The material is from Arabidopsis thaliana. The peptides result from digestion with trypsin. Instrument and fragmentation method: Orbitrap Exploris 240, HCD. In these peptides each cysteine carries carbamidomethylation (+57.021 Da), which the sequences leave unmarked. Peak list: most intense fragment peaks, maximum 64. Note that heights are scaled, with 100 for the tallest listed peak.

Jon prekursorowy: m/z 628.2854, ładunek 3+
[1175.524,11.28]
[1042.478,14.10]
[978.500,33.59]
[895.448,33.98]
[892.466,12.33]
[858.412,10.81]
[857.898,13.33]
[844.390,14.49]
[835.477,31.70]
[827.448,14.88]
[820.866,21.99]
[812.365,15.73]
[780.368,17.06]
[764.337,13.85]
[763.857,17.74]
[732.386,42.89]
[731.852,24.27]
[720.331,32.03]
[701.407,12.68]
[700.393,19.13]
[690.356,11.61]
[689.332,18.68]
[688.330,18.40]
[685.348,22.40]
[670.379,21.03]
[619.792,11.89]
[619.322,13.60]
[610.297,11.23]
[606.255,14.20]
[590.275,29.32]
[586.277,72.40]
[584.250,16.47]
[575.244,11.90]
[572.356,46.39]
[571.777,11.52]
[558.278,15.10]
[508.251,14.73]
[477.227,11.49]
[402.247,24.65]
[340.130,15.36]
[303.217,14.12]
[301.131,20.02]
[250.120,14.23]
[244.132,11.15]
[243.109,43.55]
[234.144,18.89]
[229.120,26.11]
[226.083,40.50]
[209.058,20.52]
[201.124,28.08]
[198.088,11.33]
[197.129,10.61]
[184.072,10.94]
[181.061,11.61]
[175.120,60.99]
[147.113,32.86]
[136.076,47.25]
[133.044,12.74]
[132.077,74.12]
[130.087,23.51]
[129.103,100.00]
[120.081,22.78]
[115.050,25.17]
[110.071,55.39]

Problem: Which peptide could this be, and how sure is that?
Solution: NQNSPYHM(+15.99)YCGIVQR
Posterior probability: 0.99
Next best: none

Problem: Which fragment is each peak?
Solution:
* 175.120 = y1
* 110.071 = H immonium
* 136.076 = Y immonium
* 572.356 = y5
* 243.109 = b2
* 732.386 = y6
* 226.083 = b2-NH3
* 895.448 = y7
* 720.331 = y11++
* 590.275 = y9++
* 402.247 = y3
* 731.852 = y12-CH4SO++
* 820.866 = y13++
* 688.330 = y11-CH4SO++
* 763.857 = y12++
* 812.365 = y13-NH3++
* 340.130 = b3-NH3
* 558.278 = y9-CH4SO++
* 1042.478 = y8
* 133.044 = C(cam) immonium

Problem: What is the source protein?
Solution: NAD(P)H-quinone oxidoreductase subunit S, chloroplastic (ndhS, Q9T0A4), residues 179 to 193 (other genes whose proteins hold it: 1).

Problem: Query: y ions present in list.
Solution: y1, y3, y5, y6, y7, y8, y9, y11, y12 and y13.